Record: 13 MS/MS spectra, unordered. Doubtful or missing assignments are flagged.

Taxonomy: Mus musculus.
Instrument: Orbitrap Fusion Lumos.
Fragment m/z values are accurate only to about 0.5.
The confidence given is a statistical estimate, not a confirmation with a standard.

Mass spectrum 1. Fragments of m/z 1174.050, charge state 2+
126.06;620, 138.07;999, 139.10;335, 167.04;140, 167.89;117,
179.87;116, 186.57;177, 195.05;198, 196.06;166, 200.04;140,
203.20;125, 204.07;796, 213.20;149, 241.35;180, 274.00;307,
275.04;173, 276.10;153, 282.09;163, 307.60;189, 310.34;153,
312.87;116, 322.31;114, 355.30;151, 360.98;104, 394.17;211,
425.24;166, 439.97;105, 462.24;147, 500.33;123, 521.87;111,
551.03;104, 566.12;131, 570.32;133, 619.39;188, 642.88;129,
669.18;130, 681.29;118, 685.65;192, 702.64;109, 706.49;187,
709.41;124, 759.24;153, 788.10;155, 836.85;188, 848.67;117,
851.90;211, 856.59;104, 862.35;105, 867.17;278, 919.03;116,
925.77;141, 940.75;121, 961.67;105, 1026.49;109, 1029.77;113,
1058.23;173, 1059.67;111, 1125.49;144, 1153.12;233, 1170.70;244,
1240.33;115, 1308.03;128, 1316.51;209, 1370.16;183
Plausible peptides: no reliable match

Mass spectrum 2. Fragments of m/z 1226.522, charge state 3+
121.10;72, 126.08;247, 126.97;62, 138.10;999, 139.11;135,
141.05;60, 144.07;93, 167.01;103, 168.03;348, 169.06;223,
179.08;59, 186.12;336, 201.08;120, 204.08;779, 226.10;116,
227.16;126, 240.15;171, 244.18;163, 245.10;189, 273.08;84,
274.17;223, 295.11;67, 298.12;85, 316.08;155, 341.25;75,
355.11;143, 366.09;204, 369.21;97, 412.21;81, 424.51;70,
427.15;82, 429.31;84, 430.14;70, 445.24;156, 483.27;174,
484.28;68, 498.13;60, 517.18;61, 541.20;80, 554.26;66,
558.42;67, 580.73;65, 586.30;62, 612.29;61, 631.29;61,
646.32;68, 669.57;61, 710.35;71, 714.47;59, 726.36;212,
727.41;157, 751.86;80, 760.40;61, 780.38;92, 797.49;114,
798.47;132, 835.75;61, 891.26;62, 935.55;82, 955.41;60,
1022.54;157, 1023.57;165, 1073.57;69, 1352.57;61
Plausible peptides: no reliable match

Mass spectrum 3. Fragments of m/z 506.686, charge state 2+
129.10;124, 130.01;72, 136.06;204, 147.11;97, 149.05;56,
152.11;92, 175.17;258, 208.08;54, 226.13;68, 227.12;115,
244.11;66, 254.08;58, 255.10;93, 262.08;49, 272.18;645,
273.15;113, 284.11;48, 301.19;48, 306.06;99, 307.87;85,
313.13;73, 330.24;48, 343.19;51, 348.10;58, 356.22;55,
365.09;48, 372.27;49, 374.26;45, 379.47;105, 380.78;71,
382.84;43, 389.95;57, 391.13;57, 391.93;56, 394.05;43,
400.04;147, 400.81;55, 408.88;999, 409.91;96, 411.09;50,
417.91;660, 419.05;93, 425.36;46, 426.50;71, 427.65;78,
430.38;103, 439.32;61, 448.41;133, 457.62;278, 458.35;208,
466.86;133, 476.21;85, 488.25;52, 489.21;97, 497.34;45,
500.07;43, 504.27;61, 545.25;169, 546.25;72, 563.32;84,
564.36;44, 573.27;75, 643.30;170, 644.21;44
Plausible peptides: unassigned

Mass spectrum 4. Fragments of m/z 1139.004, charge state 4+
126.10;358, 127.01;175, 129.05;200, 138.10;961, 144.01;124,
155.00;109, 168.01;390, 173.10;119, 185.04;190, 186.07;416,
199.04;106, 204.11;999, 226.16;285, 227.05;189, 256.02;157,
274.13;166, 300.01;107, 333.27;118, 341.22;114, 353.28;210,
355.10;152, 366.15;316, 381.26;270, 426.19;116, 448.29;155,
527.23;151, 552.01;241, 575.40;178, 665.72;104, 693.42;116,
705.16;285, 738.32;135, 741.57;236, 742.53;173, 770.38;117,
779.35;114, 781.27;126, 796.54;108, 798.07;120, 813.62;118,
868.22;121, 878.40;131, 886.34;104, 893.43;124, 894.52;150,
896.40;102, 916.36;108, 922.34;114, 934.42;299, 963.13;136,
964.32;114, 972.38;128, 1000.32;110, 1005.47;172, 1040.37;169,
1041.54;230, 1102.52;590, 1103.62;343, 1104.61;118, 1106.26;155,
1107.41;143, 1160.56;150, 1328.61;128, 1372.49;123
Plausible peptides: unidentified

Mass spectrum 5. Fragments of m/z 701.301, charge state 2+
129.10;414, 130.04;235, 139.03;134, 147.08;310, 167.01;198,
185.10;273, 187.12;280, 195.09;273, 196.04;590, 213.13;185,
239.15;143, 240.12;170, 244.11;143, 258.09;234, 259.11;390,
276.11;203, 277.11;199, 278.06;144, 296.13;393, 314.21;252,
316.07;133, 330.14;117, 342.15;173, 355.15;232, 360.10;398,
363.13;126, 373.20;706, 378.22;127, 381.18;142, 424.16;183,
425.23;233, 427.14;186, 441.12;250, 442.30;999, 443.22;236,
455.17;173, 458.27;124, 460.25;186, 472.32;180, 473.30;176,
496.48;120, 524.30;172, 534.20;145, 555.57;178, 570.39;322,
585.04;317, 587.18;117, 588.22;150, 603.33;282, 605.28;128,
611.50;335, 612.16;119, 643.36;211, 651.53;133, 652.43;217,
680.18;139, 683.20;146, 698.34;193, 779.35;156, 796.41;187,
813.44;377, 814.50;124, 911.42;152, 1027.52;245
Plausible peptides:
  EM[Oxidation]TLDQKS[Phospho]PEK, probability 99%
Labelled peaks: 442.30: y4-H3PO4 | 373.20: y3 | 129.10: y1-H2O | 360.10: b3-H2O | 259.11: b2-H2O | 813.44: y7-H3PO4 | 570.39: y5-H3PO4 | 147.08: y1 | 1027.52: y9-H3PO4 | 443.22: y4-H3PO4 M+1 | 258.09: y2-H2O | 355.15: y3-H2O | 652.43: precursor-H3PO4++ | 276.11: y2 | 698.34: y6-H3PO4 | 796.41: y6 | 779.35: y6-NH3 | 911.42: y7 | 588.22: b5-H2O | 378.22: b3 | 814.50: y7-H3PO4 M+1

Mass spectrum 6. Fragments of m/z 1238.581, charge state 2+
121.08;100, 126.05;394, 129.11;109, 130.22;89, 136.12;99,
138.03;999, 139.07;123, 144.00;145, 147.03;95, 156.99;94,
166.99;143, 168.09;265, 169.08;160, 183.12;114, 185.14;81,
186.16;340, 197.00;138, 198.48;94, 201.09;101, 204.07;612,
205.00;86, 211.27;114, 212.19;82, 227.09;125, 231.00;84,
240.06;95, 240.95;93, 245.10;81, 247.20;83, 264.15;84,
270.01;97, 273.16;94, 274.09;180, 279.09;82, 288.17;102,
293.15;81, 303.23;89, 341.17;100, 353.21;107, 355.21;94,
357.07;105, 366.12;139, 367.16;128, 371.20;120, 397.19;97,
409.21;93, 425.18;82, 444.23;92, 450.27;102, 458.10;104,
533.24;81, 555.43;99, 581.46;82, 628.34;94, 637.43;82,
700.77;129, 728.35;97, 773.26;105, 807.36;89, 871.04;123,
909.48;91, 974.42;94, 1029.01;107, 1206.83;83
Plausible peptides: no peptide assigned

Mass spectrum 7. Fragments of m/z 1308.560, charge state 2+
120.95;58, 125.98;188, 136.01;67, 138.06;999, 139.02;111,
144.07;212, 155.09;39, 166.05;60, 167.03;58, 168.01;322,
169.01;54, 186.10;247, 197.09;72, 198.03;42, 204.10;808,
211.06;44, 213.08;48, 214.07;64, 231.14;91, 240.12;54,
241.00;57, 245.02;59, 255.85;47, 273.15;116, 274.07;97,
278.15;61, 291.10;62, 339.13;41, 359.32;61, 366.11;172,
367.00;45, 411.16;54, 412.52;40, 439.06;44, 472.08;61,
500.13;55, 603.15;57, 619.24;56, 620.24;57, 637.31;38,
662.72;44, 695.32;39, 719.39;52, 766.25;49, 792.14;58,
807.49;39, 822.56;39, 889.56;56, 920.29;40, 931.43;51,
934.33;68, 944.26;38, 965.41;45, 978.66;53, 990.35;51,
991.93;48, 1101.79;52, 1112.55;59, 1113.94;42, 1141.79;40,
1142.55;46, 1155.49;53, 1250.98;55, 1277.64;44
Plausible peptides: no reliable match

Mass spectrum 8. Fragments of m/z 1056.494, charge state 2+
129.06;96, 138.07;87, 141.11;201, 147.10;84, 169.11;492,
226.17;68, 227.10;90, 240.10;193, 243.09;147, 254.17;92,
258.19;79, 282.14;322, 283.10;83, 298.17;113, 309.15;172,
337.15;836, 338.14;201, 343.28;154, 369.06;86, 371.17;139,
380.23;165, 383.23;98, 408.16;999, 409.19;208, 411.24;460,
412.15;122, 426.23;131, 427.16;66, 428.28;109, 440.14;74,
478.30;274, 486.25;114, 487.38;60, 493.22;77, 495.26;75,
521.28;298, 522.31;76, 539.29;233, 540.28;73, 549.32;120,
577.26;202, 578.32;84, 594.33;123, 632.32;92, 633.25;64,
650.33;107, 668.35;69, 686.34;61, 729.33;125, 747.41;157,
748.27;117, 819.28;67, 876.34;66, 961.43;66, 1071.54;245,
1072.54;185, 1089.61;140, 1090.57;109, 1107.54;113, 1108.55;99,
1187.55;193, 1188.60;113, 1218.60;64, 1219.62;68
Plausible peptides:
  [Ammonia-loss]-QQPALEQFPEAAAHST[Phospho]PVK, probability 80%
  [Ammonia-loss]-QQPALEQFPEAAAHS[Phospho]TPVK, probability 20%
Localization is not certain.
Labelled peaks, assuming the first: 408.16: b4 | 337.15: b3 | 521.28: b5 | 409.19: b4 M+1 | 1187.55: y11 | 240.10: b2 | 309.15: a3 | 380.23: a4 | 747.41: y14-H3PO4++ | 343.28: y3 | 1089.61: y11-H3PO4 | 426.23: y4-H3PO4 | 594.33: y11++ or y5-NH3 | 1188.60: y11 M+1 | 650.33: b6 or y6-H3PO4 | 129.06: y1-H2O | 632.32: b6-H2O | 147.10: y1 | 493.22: a5 | 522.31: b5 M+1 | 819.28: y7 | 961.43: y9

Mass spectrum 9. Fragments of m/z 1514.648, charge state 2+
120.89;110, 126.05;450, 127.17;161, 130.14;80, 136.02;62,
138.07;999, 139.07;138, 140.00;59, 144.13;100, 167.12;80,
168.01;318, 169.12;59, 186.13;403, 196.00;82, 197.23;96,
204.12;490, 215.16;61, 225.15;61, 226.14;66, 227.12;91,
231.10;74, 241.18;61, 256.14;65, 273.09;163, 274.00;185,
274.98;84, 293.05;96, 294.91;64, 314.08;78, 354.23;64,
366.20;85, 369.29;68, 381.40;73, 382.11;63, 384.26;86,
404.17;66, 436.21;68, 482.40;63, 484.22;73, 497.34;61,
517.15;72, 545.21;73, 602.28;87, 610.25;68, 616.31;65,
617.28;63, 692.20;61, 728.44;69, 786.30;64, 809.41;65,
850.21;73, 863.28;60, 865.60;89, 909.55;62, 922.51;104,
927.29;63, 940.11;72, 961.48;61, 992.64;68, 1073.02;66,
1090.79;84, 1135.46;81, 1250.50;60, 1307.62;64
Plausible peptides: no reliable match

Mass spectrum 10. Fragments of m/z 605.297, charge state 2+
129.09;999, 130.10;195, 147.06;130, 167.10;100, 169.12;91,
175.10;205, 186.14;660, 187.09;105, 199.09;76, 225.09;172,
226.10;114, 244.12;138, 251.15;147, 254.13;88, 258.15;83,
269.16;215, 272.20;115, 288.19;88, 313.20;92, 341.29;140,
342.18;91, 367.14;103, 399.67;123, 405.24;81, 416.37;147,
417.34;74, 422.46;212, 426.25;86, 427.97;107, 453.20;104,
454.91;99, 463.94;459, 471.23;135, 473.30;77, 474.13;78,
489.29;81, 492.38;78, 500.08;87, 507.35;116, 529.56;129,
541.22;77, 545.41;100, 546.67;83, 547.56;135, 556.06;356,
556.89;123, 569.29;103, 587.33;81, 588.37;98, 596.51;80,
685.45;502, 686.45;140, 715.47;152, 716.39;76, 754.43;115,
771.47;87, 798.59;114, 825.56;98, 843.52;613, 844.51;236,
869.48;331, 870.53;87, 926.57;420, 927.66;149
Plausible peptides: unidentified

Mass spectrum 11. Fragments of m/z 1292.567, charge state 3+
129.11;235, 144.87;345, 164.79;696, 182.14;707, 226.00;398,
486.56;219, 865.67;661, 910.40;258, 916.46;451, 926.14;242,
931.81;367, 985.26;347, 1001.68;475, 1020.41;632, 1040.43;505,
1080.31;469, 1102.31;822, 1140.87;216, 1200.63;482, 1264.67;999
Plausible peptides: none found

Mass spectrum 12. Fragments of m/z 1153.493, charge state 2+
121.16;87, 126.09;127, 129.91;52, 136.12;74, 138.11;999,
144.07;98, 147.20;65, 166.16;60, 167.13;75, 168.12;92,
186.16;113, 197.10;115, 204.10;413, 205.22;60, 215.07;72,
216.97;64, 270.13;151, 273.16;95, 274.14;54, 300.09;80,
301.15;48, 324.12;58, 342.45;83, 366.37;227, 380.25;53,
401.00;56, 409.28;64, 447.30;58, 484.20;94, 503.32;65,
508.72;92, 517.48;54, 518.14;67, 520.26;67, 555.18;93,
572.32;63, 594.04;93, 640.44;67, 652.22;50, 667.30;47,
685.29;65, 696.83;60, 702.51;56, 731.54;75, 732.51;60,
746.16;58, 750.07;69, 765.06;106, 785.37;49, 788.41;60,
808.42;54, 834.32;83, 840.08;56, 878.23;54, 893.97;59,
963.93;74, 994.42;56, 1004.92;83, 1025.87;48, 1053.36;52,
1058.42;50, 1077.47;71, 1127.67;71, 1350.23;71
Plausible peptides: unidentified

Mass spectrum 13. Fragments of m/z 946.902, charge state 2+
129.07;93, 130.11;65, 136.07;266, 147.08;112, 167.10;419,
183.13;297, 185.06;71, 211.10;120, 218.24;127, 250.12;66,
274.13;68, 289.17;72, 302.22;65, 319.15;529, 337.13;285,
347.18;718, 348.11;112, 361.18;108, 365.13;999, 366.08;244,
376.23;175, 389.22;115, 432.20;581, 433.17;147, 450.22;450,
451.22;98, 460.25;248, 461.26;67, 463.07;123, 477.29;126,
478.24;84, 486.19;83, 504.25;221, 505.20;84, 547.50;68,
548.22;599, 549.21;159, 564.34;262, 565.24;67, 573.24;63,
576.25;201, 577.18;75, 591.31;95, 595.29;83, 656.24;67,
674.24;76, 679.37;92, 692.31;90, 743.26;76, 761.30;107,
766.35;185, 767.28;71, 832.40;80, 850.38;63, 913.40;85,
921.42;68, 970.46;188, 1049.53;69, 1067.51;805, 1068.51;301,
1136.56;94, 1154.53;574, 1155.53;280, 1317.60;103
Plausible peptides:
  [Dehydrated]-ESS[Phospho]PLYSPGFSDSTSAAK, probability 80%
  [Dehydrated]-ES[Phospho]SPLYSPGFSDSTSAAK, probability 20%
Localization is not certain.
Labelled peaks, assuming the first: 365.13: b4-H3PO4 | 1067.51: y11 | 548.22: a5 | 1154.53: y12 | 1068.51: y11 M+1 | 1155.53: y12 M+1 | 136.07: Y immonium | 564.34: y6 | 460.25: y5-NH3 | 366.08: b3 | 576.25: b5 | 970.46: y10 | 766.35: y8 | 376.23: y4 | 218.24: y2 | 477.29: y5 | 463.07: b4 | 147.08: y1 | 1317.60: y13 | 1136.56: y12-H2O | 129.07: y1-H2O | 679.37: y7 | 913.40: y9 | 577.18: b5 M+1 | 289.17: y3 | 767.28: y8 M+1 | 1049.53: y11-H2O | 461.26: y5-NH3 M+1 | 565.24: y6 M+1